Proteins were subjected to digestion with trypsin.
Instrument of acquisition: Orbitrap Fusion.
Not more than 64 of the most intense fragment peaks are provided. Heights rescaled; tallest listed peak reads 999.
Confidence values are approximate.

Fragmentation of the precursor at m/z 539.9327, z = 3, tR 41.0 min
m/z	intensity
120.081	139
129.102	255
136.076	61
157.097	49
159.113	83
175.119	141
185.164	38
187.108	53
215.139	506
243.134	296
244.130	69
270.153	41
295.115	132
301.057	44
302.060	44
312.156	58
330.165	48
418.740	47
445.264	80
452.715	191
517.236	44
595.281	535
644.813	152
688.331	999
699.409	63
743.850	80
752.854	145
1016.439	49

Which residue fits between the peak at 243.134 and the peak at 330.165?
Subtraction gives 87.031, which matches the residue mass of serine (S) (87.032).

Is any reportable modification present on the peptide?
No, none.

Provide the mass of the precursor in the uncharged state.
Computed: 1616.776 Da. Method: (m/z − 1.00728) × 3.

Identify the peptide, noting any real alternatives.
LESVGVENTEDNRR
Confidence: secure

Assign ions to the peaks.
int(VG-CO) 129.102 | int(VG) 157.097 | int(SV-CO) 159.113 | y1 175.119 | int(SV) 187.108 | a2 215.139 | b2 243.134 | int(SVG) 244.130 | b3-H2O 312.156 | b3 330.165 | y3 445.264 | y7 2+ 452.715 | y8 2+ 517.236 | y10 2+ 595.281 | y11 2+ 644.813 | y12 2+ 688.331 | y13-H2O 2+ 743.850 | y13 2+ 752.854 | y8-NH3 1016.439

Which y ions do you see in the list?
y1, y3, y7, y8, y10, y11, y12 and y13.

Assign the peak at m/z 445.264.
You are looking at y3 at m/z 445.264, which corresponds to the last 3 residues (NRR), charge 1+.

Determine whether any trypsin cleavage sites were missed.
Missed cleavage count: 1; located after R13.